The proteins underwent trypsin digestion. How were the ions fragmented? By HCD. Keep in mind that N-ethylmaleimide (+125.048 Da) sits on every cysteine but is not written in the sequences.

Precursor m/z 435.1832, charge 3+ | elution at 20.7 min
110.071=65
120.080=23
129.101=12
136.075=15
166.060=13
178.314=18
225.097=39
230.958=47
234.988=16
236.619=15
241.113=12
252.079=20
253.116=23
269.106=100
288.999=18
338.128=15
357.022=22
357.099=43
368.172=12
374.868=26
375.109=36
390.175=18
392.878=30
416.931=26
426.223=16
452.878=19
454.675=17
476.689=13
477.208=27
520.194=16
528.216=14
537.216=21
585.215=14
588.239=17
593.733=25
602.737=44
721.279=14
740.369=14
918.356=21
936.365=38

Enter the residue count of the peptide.
Residue count: 11.

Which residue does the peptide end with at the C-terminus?
Phenylalanine (F)

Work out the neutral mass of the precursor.
First m/z − 1.00728, then × 3: 1302.528 Da.

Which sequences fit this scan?
VMHSQDESHSF (prob. 99%)

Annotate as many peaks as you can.
110.071 = imm H, 120.080 = imm F, 253.116 = y2, 368.172 = b3, 390.175 = y3, 477.208 = y4, 528.216 = y9-H2O++, 537.216 = y9++, 588.239 = y5-H2O, 593.733 = y10-H2O++, 602.737 = y10++, 721.279 = y6, 918.356 = y8-H2O, 936.365 = y8

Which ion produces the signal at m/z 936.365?
Ion: y8. m/z: 936.365. Corresponds to the last 8 residues (SQDESHSF), charge 1+.

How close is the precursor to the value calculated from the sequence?
Calc. m/z 435.1839, error -1.6 ppm.

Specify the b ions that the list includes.
b3.